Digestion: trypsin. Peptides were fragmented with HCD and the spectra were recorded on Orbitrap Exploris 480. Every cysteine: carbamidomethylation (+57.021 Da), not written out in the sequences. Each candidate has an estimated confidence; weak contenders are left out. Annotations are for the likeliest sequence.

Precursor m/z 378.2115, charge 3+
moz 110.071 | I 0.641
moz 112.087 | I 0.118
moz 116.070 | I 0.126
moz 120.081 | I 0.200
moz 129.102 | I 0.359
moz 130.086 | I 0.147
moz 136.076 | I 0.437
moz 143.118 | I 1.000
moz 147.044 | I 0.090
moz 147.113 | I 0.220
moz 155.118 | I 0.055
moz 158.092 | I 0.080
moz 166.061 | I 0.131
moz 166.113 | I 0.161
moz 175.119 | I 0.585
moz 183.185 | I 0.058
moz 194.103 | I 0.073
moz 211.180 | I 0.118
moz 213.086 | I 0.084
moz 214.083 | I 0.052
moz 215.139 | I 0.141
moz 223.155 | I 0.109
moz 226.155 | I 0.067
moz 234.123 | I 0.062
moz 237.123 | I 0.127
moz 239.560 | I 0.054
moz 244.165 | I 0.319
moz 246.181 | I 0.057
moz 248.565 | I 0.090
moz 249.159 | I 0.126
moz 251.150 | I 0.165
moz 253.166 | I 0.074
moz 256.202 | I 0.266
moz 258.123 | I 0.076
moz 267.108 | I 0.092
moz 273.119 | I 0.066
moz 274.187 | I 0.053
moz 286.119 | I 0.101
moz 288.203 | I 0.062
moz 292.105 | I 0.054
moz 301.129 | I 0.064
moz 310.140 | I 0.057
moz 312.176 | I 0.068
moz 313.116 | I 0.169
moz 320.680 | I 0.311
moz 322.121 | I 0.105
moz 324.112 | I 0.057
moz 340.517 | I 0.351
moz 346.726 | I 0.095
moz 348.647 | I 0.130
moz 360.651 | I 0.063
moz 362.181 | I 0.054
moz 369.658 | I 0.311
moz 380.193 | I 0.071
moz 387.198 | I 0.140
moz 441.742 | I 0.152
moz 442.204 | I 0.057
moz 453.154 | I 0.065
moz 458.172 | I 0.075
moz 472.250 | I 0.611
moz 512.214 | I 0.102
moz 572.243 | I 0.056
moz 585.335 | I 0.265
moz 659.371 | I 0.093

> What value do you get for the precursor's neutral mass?
The expression (m/z − 1.00728) × 3 evaluates to 1131.613 Da.

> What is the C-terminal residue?
Residue: arginine (R).

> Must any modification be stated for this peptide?
No.

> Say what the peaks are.
110.071 → imm H
112.087 → imm R-NH3
158.092 → y1-NH3+
166.113 → y2++
175.119 → y1+
223.155 → a2+
251.150 → b2+
310.140 → int PPD
320.680 → y5++
340.517 → y8+++
362.181 → b3-H2O+
380.193 → b3+
441.742 → y7++

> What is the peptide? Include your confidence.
{"LHEIPPDRR": "95%"}